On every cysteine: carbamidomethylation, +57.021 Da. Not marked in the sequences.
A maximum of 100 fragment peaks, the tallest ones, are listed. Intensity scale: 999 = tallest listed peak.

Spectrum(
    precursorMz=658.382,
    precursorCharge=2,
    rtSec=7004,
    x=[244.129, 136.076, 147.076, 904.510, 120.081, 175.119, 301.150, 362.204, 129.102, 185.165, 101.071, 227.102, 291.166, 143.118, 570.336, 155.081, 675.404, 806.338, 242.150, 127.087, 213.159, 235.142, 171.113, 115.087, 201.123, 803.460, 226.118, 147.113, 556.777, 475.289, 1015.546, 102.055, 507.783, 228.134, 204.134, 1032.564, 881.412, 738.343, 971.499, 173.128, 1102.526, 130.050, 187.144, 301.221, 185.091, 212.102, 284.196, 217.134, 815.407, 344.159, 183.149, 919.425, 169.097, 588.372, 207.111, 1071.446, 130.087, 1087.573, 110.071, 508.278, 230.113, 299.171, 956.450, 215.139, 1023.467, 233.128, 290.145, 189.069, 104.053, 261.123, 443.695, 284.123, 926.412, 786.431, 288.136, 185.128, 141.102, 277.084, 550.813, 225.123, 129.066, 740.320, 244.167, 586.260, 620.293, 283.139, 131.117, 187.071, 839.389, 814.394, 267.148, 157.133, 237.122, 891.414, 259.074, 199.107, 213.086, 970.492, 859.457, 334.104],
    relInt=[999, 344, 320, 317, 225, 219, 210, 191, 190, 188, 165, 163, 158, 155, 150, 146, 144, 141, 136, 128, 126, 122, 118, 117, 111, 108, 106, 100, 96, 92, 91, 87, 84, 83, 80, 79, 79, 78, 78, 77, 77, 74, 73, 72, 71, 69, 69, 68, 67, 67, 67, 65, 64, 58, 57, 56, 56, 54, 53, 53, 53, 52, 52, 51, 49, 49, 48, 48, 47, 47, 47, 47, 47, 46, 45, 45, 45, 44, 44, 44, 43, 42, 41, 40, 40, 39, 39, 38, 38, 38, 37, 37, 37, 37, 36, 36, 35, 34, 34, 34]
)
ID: LGLQTQSLIASGK - near certain
PTMs: none
Molecular formula: C57H102N16O19
Calculated monoisotopic mass: 1314.7507 Da
Intensity explained: 25%
Cleavages seen: 11 of 12
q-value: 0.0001
Stretches of unproven order: L1-G2
Labelled peaks: Imm-Q = 101.071 | y1-H2O = 129.102 | y1-NH3 = 130.087 | a2 = 143.118 | y1 = 147.113 | b2 = 171.113 | y2 = 204.134 | b3 = 284.196 | y3 = 291.166 | int GLQ = 299.171 | y4 = 362.204 | y5 = 475.289 | y10-H2O++ = 507.783 | y10-NH3++ = 508.278 | y6 = 588.372 | y7 = 675.404 | y8-NH3 = 786.431 | y8 = 803.460 | y9 = 904.510 | y10-NH3 = 1015.546 | y10 = 1032.564

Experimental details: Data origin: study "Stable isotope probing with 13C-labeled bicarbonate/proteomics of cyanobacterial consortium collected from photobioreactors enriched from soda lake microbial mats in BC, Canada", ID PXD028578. Recorded for this sample: organism: cyanobacterial consortium (Candidatus Phormidium alkaliphilum with heterotrophic bacteria); material: cell pellet; treatment: 13C-bicarbonate (2% 13C); setting: stirred photobioreactor, 16:8 h light:dark. The protease here was trypsin. For these measurements the instrument was Q Exactive and fragmentation was done by HCD.